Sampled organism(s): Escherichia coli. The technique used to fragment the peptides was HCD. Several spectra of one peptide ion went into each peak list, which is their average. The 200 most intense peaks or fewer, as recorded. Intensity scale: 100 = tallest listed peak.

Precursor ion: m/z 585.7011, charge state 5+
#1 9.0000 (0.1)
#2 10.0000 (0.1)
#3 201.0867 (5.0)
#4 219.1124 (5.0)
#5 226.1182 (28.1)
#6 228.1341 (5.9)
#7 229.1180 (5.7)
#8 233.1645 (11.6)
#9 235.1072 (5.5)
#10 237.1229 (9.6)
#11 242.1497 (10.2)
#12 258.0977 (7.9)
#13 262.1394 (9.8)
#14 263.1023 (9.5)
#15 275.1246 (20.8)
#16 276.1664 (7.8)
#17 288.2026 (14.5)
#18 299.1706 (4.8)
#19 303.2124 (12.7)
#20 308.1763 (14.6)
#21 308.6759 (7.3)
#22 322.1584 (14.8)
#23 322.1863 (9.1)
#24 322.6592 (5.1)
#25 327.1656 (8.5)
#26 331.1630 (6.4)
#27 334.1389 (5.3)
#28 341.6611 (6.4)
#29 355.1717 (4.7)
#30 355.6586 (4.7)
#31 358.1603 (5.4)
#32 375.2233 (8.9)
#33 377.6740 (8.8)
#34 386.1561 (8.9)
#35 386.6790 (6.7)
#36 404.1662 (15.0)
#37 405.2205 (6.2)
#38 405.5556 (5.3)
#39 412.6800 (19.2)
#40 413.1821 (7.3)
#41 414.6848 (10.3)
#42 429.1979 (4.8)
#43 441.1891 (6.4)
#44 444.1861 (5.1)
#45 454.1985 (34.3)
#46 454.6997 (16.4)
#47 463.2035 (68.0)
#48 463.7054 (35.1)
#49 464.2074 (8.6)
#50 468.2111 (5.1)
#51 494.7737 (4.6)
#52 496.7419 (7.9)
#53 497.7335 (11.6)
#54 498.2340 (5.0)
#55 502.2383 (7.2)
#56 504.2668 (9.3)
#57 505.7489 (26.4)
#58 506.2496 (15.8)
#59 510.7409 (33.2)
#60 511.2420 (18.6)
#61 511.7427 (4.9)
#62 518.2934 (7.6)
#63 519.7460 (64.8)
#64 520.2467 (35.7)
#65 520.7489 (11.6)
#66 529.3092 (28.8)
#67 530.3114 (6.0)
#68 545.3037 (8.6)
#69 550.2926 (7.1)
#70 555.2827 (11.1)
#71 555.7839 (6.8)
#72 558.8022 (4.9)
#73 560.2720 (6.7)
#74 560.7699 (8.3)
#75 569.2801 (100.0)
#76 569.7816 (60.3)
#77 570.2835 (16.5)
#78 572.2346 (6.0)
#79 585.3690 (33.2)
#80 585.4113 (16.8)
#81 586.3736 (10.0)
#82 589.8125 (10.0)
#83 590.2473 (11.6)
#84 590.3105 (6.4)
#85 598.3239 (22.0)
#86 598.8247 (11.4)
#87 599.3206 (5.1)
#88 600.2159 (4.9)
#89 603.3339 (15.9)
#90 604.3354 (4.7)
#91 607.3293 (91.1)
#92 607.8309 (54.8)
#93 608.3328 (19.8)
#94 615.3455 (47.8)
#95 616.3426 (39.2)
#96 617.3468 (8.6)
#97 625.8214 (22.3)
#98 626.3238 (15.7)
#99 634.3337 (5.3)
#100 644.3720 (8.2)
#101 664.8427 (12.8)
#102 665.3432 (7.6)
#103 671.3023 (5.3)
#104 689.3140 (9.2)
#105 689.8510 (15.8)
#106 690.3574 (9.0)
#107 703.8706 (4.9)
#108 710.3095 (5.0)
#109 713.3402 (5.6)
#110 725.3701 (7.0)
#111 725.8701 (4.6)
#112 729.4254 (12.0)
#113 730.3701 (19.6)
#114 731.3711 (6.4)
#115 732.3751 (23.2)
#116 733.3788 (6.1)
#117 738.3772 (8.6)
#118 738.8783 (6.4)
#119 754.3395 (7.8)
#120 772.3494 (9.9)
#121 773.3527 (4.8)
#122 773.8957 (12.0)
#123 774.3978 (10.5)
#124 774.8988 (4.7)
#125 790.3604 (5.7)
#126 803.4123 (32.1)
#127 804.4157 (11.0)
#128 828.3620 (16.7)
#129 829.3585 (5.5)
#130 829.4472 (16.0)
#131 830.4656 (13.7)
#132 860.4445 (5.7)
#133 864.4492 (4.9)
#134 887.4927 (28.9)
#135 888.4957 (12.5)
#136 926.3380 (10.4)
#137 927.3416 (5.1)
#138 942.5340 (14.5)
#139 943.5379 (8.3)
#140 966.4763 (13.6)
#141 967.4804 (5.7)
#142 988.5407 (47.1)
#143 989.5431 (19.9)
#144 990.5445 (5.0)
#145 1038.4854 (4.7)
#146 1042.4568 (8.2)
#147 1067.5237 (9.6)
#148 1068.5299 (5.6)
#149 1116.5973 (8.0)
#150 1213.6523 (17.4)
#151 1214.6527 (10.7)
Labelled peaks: 303.2124 y2; 529.3092 y4; 729.4254 y6; 830.4656 y7; 887.4927 y8; 988.5407 y9; 494.7737 y9^2+; 1116.5973 y10; 558.8022 y10^2+; 1213.6523 y11; 607.3293 y11^2+; 405.2205 y11^3+; 664.8427 y12^2+; 738.3772 y13^2+; 773.8957 y14^2+; 275.1246 b2; 710.3095 b6; 355.6586 b6^2+; 412.6800 b7^2+; 463.2035 b8^2+; 1038.4854 b9; 519.7460 b9^2+; 569.2801 b10^2+; 625.8214 b11^2+; 689.8510 b12^2+; 725.3701 b13^2+; 598.3239 y5-H2O; 550.2926 y10-NH3^2+; 404.1662 b7-NH3^2+; 454.1985 b8-H2O^2+; 510.7409 b9-H2O^2+; 560.2720 b10-H2O^2+; 560.7699 b10-NH3^2+; 219.1124 AF internal; 226.1182 PQ internal; 235.1072 FD-CO internal; 242.1497 LQ internal; 263.1023 FD internal; 327.1656 PQT internal; 334.1389 AFD internal; 405.5556 y11^3+ isotope; 413.1821 b7^2+ isotope; 454.6997 b8-H2O^2+ isotope; 463.7054 b8^2+ isotope; 464.2074 b8^2+ 2nd isotope; 511.2420 b9-H2O^2+ isotope; 511.7427 b9-H2O^2+ 2nd isotope; 520.2467 b9^2+ isotope; 520.7489 b9^2+ 2nd isotope; 530.3114 y4 isotope; 569.7816 b10^2+ isotope; 570.2835 b10^2+ 2nd isotope; 599.3206 y5-H2O isotope; 607.8309 y11^2+ isotope; 608.3328 y11^2+ 2nd isotope; 626.3238 b11^2+ isotope; 665.3432 y12^2+ isotope; 690.3574 b12^2+ isotope; 725.8701 b13^2+ isotope; 738.8783 y13^2+ isotope; 774.3978 y14^2+ isotope; 774.8988 y14^2+ 2nd isotope; 888.4957 y8 isotope; 989.5431 y9 isotope; 990.5445 y9 2nd isotope; 1214.6527 y11 isotope
Candidate: HHSNPHNTIVLQAFDPQTGTLSPERK 99%
Elemental formula: C127H198N40O40; Cleavages seen: 18 of 25; Protein match: Putative beta-xylosidase (yagH, P77713); Residues: 149-174